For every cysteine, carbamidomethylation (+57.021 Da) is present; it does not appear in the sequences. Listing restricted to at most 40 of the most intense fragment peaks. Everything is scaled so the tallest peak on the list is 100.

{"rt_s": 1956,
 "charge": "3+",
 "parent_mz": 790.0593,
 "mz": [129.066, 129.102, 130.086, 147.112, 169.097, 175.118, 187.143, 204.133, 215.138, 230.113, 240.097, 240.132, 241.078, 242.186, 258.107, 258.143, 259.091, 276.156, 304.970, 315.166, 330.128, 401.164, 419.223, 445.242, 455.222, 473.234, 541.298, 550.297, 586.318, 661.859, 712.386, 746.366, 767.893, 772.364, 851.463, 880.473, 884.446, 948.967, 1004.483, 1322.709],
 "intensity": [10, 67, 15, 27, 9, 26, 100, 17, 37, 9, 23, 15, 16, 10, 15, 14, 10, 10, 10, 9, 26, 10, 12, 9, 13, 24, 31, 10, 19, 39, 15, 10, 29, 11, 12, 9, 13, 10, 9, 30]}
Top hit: TLEQESEQTPGPARPQSLSQGK (prob. 90%)
Formula: C98H162N30O38 | Monoisotopic mass: 2367.1666 Da | Explained intensity: 63% | Bond coverage: 8 of 21 | Source protein: Protein FAM193B (Fam193b, Q3U2K0) | Organism: Mus musculus | Precursor neutral mass: 2367.156 Da
Peak labels: 129.102: y1-H2O; 130.086: y1-NH3; 147.112: y1; 169.097: internal PA; 187.143: a2; 204.133: y2; 215.138: b2; 230.113: internal QT; 240.097: internal EQ-H2O; 258.107: internal EQ; 258.143: y5-NH3++; 315.166: y3-NH3; 419.223: y4; 661.859: y13++; 712.386: y14++; 767.893: y15-NH3++; 884.446: y17++; 948.967: y18++; 1004.483: y19-NH3++; 1322.709: y13

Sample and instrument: The sample is from Mus musculus. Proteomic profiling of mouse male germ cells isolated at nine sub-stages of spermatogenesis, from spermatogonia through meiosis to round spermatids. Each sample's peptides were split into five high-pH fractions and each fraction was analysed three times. Recorded for this sample: material: male germ cells; fraction: fraction 1. Proteolysis was carried out with trypsin. Fragment spectra were generated by HCD and measured on Q Exactive HF.